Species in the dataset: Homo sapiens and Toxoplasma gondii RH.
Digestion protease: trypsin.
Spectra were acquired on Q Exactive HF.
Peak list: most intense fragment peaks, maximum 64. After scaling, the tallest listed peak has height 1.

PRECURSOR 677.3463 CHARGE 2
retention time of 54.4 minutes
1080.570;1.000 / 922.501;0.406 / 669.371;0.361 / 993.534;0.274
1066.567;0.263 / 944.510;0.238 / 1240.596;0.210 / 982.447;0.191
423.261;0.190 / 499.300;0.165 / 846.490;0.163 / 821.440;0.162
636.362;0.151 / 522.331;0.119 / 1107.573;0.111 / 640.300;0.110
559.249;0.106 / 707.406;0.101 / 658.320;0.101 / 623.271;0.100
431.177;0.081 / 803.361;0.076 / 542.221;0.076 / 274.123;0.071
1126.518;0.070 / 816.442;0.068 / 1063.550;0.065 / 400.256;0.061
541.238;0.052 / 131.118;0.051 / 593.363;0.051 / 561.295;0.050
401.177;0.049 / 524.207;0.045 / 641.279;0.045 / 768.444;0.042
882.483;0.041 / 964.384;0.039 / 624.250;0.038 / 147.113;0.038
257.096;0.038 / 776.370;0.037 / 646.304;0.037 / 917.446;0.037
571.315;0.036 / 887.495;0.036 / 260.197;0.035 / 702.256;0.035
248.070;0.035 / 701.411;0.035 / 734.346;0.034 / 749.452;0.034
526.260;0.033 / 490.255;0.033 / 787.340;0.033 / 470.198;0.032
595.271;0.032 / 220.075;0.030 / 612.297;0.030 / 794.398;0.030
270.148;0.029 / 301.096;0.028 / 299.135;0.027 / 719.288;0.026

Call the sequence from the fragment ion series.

In neutral form, the 2+ precursor at m/z 677.3463 has a mass of 1352.678 Da.

y ions in order from the C-terminus, measured from water plus a proton (19.018):
y1 147.113: +128.095 = K
y2 260.197: +113.084 = L/I
y3 423.261: +163.064 = Y
y4 522.331: +99.070 = V
y5 593.363: +71.032 = A
y6 707.406: +114.043 = N
y8 922.501: +215.095 = a gap that fits N + T, or Q + S (order open)
y9 993.534: +71.033 = A
y10 1080.570: +87.036 = S
y11 1240.596: +160.026 = C(+57.02)
From the last y ion up to MH+: 113.09 = L/I

What the steps support is LC(cam)SA<215.095>NAVYLK; they leave the rest open. L = Leu or Ile.

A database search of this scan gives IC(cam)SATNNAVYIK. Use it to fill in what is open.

215.095: TN, 215.091 by calculation
Peptide mass: 1352.676 Da (calculated).

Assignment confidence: 99%
Annotated peaks:
m/z 147.11: y1
m/z 220.08: internal C(cam)S-CO
m/z 248.07: internal C(cam)S
m/z 260.20: y2
m/z 274.12: b2
m/z 401.18: internal ATNN
m/z 423.26: y3
m/z 522.33: y4
m/z 593.36: y5
m/z 612.30: y11-NH3 2+
m/z 707.41: y6
m/z 922.50: y8
m/z 993.53: y9
m/z 1063.55: y10-NH3
m/z 1080.57: y10
m/z 1240.60: y11